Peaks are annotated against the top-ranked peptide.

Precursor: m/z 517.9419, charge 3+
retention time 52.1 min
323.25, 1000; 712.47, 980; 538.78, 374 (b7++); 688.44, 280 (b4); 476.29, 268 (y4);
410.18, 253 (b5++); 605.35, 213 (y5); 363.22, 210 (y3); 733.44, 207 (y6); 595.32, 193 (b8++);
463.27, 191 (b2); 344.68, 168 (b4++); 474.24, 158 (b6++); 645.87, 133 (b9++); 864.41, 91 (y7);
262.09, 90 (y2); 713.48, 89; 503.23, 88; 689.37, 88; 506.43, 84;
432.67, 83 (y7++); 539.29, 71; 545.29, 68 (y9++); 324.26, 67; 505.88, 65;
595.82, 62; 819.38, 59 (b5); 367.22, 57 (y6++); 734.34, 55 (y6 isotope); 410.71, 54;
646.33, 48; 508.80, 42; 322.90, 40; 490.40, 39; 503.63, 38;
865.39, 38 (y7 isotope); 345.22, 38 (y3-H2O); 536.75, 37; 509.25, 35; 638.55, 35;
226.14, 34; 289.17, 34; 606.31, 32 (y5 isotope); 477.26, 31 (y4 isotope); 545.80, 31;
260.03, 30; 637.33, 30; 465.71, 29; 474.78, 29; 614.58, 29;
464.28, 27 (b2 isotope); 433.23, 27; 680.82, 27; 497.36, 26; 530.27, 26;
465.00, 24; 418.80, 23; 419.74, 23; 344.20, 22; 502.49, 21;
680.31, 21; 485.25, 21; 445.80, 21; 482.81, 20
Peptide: (+304.21)-SAPQMQEITSR, 0.99
Mass error: -0.6 ppm; Backbone bonds with an ion: 7 of 10; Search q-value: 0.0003; Precursor neutral mass: 1550.804 Da

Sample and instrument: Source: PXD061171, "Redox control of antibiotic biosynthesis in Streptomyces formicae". Organism(s): Streptomyces formicae. Recorded for this sample: material: whole-cell biomass; medium: SFM agar; time: 5 days growth. Proteolysis was carried out with trypsin. Which instrument and fragmentation? Orbitrap Eclipse and CID. Fragments were measured at unit resolution, so match them within 0.5 m/z.